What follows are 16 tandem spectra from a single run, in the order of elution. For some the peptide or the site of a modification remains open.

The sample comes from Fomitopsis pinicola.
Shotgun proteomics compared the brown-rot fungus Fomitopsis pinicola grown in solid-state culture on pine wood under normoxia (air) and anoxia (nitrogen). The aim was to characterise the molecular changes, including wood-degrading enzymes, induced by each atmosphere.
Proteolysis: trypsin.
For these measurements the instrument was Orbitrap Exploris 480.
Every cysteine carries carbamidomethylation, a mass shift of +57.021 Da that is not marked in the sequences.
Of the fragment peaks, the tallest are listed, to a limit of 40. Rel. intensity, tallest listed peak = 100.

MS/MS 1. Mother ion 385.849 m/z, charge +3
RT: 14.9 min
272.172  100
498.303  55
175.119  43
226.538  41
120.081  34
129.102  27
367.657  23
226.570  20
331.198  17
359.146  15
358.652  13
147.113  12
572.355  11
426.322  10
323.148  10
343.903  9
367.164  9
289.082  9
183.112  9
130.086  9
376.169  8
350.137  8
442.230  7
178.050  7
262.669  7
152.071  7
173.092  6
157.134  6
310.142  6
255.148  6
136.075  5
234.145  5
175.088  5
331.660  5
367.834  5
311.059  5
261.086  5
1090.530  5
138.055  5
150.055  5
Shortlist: unassigned

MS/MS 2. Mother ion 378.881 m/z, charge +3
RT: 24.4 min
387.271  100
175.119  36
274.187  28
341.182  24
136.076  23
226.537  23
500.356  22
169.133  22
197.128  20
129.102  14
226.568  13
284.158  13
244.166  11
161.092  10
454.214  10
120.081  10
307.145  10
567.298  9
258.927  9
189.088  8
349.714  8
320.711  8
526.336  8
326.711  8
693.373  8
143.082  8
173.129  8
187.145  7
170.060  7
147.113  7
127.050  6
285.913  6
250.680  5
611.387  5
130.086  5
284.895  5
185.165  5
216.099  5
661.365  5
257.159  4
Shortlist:
1. QSYQQLLVR, 90%
Annotation: 136.076 imm(Y); 175.119 y1; 216.099 b2; 250.680 y4^2; 257.159 y2-NH3; 274.187 y2; 387.271 y3; 500.356 y4; 611.387 y5-NH3

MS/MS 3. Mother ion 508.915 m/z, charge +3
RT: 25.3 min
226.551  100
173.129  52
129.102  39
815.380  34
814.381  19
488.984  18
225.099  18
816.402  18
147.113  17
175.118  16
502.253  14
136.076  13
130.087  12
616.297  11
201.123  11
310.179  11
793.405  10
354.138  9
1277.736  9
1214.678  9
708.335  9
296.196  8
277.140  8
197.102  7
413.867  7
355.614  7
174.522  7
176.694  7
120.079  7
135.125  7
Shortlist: not identified

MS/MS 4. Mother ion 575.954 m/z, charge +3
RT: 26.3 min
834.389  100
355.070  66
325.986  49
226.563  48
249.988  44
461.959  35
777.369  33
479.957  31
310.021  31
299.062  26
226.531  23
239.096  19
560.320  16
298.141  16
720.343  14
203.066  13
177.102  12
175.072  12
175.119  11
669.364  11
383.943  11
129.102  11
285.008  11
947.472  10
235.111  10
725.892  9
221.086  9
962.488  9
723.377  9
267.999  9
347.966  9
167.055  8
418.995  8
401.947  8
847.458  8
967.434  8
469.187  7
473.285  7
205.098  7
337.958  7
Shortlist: not identified
Seems to contain ions of: DSLGGCSANLR (2+), giving 175.119 y1; 203.066 b2; 473.285 y4; 720.343 y6; 777.369 y7; 834.389 y8; 947.472 y9

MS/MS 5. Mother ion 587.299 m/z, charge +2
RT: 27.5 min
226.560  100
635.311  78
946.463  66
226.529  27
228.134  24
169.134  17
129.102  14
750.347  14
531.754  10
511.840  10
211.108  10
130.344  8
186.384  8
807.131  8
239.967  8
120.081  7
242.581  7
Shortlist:
1. VQPVDPEYAR, 90%
Annotation: 211.108 b2-NH3; 228.134 b2; 635.311 y5; 750.347 y6; 946.463 y8

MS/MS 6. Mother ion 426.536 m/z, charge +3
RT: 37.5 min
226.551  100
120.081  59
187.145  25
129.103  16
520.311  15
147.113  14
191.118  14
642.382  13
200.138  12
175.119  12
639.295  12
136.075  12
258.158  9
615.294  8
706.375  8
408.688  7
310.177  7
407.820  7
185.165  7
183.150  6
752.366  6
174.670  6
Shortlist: none found

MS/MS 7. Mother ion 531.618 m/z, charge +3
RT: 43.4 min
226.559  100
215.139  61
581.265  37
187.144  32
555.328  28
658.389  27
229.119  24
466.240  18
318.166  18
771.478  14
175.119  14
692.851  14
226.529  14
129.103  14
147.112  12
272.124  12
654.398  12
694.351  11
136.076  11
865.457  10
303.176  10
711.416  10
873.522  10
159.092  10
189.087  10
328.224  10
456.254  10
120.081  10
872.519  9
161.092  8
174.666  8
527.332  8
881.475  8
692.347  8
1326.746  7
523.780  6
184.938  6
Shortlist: unidentified

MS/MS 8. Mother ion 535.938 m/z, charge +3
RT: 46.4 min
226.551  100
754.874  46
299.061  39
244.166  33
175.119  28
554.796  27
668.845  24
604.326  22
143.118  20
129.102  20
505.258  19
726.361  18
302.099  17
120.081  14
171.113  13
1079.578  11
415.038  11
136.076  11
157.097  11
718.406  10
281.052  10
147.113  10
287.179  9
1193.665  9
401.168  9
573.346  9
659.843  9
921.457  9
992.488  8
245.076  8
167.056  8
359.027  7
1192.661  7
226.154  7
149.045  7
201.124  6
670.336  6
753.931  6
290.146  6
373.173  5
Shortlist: unassigned

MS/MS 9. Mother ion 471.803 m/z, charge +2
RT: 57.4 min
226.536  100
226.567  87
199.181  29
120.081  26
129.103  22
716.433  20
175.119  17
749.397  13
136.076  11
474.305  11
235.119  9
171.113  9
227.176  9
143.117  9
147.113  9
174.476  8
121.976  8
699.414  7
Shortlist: unidentified

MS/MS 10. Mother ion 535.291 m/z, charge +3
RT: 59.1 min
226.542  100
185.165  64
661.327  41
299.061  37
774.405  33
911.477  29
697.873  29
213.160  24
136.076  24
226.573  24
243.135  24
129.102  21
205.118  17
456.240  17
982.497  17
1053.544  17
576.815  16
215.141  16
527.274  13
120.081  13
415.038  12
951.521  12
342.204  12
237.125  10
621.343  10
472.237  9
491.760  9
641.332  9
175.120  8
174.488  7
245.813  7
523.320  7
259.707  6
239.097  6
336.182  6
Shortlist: not identified

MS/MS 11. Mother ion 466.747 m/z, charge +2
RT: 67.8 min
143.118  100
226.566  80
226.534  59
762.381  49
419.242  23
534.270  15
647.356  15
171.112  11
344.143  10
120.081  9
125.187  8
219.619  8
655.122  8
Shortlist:
1. GIDLDMLR, 95%
Annotation: 143.118 a2; 171.112 b2; 344.143 int(DLD); 419.242 y3; 534.270 y4; 647.356 y5; 762.381 y6

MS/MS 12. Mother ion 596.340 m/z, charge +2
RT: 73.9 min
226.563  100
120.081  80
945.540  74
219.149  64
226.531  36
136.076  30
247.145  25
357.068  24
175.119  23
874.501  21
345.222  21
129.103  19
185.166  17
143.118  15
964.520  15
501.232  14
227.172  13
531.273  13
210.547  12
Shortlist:
1. FVASTLLDAVR, 85%
Annotation: 120.081 imm(F); 175.119 y1; 219.149 a2; 247.145 b2; 345.222 y3; 874.501 y8; 945.540 y9

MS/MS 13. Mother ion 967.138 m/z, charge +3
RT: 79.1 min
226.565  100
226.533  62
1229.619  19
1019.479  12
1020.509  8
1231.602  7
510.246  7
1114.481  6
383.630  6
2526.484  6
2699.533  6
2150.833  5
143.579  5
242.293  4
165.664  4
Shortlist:
1. LEEHLFGGCAIDATGVPLPDSTLQACK, 60%
Annotation: 510.246 y9^2; 1019.479 y9; 1114.481 b10; 1229.619 y11

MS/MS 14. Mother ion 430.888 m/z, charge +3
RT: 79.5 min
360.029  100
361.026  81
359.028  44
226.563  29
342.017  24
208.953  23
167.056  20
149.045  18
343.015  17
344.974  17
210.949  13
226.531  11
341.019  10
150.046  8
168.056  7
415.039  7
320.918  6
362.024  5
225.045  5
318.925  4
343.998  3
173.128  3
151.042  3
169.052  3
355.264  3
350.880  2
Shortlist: no peptide assigned

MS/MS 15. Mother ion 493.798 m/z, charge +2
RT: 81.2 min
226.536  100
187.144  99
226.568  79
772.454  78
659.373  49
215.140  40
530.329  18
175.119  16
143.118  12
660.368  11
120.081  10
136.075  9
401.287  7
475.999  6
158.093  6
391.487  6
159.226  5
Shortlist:
1. TLIEELLR, 95%
Annotation: 158.093 y1-NH3; 175.119 y1; 187.144 a2; 215.140 b2; 401.287 y3; 530.329 y4; 659.373 y5; 772.454 y6

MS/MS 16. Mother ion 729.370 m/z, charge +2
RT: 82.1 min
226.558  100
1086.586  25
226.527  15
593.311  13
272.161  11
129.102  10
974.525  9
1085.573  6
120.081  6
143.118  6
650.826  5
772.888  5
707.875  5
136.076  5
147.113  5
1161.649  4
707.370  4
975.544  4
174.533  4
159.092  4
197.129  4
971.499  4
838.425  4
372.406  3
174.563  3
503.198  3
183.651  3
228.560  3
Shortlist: unidentified